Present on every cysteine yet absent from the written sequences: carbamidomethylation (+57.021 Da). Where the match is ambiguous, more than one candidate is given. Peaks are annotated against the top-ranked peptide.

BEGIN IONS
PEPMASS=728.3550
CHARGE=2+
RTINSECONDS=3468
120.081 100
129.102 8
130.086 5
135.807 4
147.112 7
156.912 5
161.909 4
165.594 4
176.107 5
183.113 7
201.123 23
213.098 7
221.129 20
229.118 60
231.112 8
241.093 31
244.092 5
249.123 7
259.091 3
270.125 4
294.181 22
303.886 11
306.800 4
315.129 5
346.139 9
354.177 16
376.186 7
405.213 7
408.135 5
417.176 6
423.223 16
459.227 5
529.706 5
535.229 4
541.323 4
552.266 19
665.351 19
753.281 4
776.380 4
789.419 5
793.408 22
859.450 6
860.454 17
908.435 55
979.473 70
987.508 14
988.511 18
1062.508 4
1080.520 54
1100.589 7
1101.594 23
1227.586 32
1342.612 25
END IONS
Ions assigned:
m/z 147.112: y1
m/z 294.181: y2
m/z 423.223: y3
m/z 552.266: y4
m/z 665.351: y5
m/z 793.408: y6
m/z 908.435: y7
m/z 979.473: y8
m/z 1080.520: y9
m/z 1227.586: y10
m/z 1342.612: y11
m/z 229.118: b2
m/z 376.186: b3
m/z 129.102: y1-H2O
m/z 130.086: y1-NH3
m/z 405.213: y3-H2O
m/z 776.380: y6-NH3
m/z 1062.508: y9-H2O
m/z 459.227: b4-H2O
m/z 201.123: a2
m/z 221.129: FT-CO internal
m/z 231.112: FT-H2O internal
m/z 244.092: DQ internal
m/z 249.123: FT internal
m/z 259.091: EE internal
m/z 315.129: ADQ internal
m/z 120.081: immonium F
Plausible peptides:
* IDFTADQIEEFK, 0.99
PTMs: none
Chemical formula: C66H98N14O23
Calculated mass: 1454.6929 Da
Cleavages seen: 11 of 11
From protein: Myosin light chain 4 (MYL4, P12829)
Position in protein: 46-57
Taxon: Homo sapiens

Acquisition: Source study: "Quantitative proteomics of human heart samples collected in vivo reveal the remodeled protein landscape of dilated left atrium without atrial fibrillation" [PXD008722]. Sample organism: Homo sapiens. The sample: material: right atrium biopsy; clinical group: mitral valve regurgitation; fraction: 1. Protein digestion was performed with trypsin. Acquisition: HCD on Q Exactive.